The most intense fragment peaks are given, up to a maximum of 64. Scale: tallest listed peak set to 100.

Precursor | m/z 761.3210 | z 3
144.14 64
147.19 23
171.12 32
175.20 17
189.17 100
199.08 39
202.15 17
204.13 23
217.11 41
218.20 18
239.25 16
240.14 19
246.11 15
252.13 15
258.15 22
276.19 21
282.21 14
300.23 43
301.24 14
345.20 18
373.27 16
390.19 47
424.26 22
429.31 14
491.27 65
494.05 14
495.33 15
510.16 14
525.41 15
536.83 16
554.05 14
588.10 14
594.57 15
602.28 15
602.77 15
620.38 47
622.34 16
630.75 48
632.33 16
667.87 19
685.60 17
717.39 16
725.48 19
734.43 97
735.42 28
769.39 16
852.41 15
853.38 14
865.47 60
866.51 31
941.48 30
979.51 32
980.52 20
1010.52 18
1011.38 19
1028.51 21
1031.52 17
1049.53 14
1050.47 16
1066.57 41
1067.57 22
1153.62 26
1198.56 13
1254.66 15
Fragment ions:
ion	m/z
y1	147.19
y2	276.19
y3	390.19
y4	491.27
y5	620.38
y6	734.43
y7	865.47
y8	979.51
y9	1066.57
y10	1153.62
y11	1254.66
b2	217.11
b6	632.33
b7	769.39
b9	941.48
b10	1028.51
y3-NH3	373.27
y9-NH3	1049.53
b2-H2O	199.08
b3-H2O	300.23
b4-H2O	429.31
b8-H2O	852.41
b10-H2O	1010.52
b12-H2O	1198.56
a2	189.17
y6 13C	735.42
y7 13C	866.51
y8 13C	980.52
y9 13C	1067.57
Sequences that fit:
* DTTEANHTASTSSNMNETNEK, almost certain, 99%
Modifications: none; Molecular formula: C87H140N28O42S; Intensity explained: 59%; Protein: Sequestosome-1 (LOC408686, A0A7M7R5H0); Observed mass: 2280.941 Da

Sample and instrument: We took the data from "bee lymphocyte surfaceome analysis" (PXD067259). Sample from Apis mellifera. The sample: material: hemocytes; extract: cell-surface tryptic shaving peptides. Proteins were digested with trypsin. Measured on Orbitrap Exploris 240 (HCD). Expect fragment mass errors of up to 0.5 m/z.